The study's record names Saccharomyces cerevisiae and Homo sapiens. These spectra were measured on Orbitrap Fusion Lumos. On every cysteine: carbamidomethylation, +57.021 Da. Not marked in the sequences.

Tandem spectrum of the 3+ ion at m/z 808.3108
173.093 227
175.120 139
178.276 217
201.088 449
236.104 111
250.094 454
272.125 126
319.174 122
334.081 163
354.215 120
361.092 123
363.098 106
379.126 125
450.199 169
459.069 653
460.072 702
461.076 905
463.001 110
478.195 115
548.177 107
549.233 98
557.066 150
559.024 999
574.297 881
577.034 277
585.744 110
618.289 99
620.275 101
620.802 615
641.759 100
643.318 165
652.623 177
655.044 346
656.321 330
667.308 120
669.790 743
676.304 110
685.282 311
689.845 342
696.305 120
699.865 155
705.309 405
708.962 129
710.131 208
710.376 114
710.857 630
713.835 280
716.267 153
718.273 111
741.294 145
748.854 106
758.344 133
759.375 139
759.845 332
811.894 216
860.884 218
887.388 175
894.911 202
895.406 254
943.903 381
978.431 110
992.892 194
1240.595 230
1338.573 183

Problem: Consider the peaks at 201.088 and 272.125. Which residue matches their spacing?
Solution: The peaks are 71.037 apart, matching alanine (A) with residue mass 71.037.

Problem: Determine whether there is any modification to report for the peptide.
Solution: Yes. Modification(s): phosphorylation on S5, phosphorylation on S6 and phosphorylation on S17.

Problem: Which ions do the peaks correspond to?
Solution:
- 175.120: y1 +R
- 319.174: y3 +SG
- 574.297: y6 +PSA
- 741.294: y7 +S(+79.97)
- 585.744: y11^2
- 1338.573: y13 +PA
- 669.790: y13^2
- 705.309: y14^2 +A
- 860.884: y17^2 +PDV
- 201.088: b2 +AE
- 272.125: b3 +A
- 643.318: y7-98
- 758.344: y8-98
- 887.388: y9-98
- 1240.595: y13-98
- 620.802: y13-98^2
- 656.321: y14-98^2
- 696.305: y14-18^2
- 811.894: y17-98^2
- 173.093: a2
- 354.215: int PAGK

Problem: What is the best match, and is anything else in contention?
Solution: AEAPS(+79.97)S(+79.97)PDVAPAGKEDS(+79.97)PSASGR
Match probability: 99%

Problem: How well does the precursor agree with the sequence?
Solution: Against the calculated m/z of 808.3115, the error is -0.9 ppm.

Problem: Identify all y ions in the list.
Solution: y1, y3, y6, y7, y11, y13, y14 and y17.